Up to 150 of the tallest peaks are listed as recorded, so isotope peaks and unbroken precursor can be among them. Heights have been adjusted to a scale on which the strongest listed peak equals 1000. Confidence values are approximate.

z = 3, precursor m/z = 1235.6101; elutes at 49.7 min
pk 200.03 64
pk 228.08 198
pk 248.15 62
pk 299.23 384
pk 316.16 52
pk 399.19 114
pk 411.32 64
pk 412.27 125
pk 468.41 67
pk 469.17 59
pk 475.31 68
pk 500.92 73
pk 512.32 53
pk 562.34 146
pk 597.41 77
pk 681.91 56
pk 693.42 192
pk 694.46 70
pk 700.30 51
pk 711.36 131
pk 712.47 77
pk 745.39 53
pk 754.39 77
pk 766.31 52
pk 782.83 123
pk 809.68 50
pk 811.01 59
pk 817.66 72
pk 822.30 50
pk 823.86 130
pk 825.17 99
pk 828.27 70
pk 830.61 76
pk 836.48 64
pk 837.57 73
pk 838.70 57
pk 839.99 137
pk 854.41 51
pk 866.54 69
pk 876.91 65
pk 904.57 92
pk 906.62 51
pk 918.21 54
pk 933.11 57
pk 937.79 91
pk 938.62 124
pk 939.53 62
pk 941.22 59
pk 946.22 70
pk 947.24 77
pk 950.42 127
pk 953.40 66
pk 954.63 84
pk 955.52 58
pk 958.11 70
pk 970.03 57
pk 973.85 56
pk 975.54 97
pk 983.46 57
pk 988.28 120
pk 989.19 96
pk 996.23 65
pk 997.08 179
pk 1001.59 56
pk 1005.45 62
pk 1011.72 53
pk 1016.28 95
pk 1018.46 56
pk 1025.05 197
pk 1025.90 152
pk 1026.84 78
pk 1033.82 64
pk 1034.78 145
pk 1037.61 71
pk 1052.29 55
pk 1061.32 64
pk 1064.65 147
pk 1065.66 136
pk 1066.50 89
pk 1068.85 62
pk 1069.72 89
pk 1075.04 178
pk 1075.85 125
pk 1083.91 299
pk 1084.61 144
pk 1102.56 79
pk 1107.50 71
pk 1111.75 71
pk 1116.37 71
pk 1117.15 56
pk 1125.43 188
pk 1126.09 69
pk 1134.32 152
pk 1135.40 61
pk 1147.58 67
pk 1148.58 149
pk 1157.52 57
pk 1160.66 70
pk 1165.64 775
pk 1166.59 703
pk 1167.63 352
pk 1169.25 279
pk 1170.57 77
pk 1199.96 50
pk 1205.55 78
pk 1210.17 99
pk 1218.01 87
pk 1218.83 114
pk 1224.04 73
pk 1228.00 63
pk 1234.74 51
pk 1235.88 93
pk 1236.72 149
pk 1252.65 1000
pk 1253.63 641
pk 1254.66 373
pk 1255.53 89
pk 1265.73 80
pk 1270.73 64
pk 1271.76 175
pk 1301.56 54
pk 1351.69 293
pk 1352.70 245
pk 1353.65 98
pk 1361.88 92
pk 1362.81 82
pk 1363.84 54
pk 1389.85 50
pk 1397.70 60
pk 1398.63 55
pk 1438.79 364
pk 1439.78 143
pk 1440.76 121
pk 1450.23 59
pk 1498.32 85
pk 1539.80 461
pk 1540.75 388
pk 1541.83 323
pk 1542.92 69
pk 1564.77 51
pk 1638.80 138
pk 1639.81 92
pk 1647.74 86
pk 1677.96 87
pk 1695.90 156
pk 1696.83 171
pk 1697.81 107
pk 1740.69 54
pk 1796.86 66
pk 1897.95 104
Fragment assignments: 228.08 b2; 248.15 y2; 299.23 b3; 412.27 b4; 475.31 y4; 562.34 y5; 597.41 b6; 693.42 y6; 782.83 b15++; 904.57 b17++; 1064.65 b10; 1083.91 b21++; 1134.32 b22++; 1148.58 y10-NH3 or b11-NH3; 1165.64 y10; 1166.59 y10 M+1; 1252.65 y11; 1253.63 y11 M+1; 1351.69 y12; 1352.70 y12 M+1; 1361.88 b13; 1362.81 b13 M+1; 1438.79 y13; 1439.78 y13 M+1; 1539.80 y14; 1540.75 y14 M+1; 1638.80 y15; 1639.81 y15 M+1; 1647.74 y31++; 1695.90 y16; 1696.83 y16 M+1; 1796.86 y17; 1897.95 y18
Ranking:
* NIAIGKNPQQTPVSDIMTTGVTSVSPDMEMSQVTK | 0.99
Chemical formula: C155H262N42O56S3 | Mass error: -0.6 ppm | Intensity explained: 44% | Bond coverage: 20 of 34 | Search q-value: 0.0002 | Protein: Putative signal transduction protein with CBS domains (Ccel_1780, B8I2Y8) | Organism: Ruminiclostridium cellulolyticum

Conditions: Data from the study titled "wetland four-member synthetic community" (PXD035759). Sample details: organism: Ruminiclostridium cellulolyticum + Desulfovibrio vulgaris + Methanospirillum hungatei + Methanosaeta concilii; strain: H10 + Hildenborough + JF-1 + GP6; material: cells (quad-culture cell pellet); medium: modified VM medium with 10 g/L cellulose. Proteins were cut into peptides with trypsin. Instrument used: LTQ Orbitrap Elite. Fragmentation used: HCD. MS2 resolution: low (0.5 m/z tolerance).